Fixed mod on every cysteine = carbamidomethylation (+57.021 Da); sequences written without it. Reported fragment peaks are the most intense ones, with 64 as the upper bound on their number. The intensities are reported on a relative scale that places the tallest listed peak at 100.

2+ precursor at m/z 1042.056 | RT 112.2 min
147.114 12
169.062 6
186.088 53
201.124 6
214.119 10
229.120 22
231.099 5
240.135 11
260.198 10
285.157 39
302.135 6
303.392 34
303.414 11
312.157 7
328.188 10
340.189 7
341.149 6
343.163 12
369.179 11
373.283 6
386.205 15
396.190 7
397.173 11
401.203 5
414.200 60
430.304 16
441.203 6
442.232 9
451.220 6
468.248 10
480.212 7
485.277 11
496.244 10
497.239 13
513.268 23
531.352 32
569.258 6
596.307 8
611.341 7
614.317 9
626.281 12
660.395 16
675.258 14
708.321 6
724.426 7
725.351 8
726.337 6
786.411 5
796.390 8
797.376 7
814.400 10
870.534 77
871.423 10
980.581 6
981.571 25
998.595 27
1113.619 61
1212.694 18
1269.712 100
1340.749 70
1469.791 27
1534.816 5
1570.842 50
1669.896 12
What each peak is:
  147.114 y1
  169.062 b2-NH3
  186.088 b2
  201.124 VT internal
  214.119 NV internal
  229.120 VE internal
  231.099 TE internal
  260.198 y2
  285.157 b3
  302.135 TEA internal
  328.188 VEV internal
  340.189 PLE internal
  341.149 DQP internal
  343.163 NVE internal
  373.283 y3
  386.205 a4
  396.190 b4-H2O
  397.173 b4-NH3
  401.203 VTEA internal
  414.200 b4
  430.304 y4
  442.232 NVEV internal
  468.248 QPLE internal
  485.277 a5
  496.244 b5-NH3
  513.268 b5
  531.352 y5
  596.307 b6-H2O
  611.341 PLETGL internal
  614.317 b6
  660.395 y6
  725.351 b7-H2O
  726.337 b7-NH3
  796.390 b8-H2O
  797.376 b8-NH3
  814.400 b8
  870.534 y8
  871.423 b9
  980.581 y9-H2O
  981.571 y9-NH3
  998.595 y9
  1113.619 y10
  1212.694 y11
  1269.712 y12
  1340.749 y13
  1469.791 y14
  1570.842 y15
  1669.896 y16
Candidate: ANVEVTEAGVDQPLETGLLK (99%)
Formula: C90H151N23O33
Monoisotopic mass: 2082.0845 Da
Explained intensity: 86%
Protein's organism: Drosophila melanogaster
Order not fixed by the main ion series: A1-N2, P13-L14

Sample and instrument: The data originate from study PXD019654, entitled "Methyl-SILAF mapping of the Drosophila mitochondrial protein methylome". The sample analysed here came from Drosophila melanogaster. Proteolysis: trypsin. Fragmentation: HCD.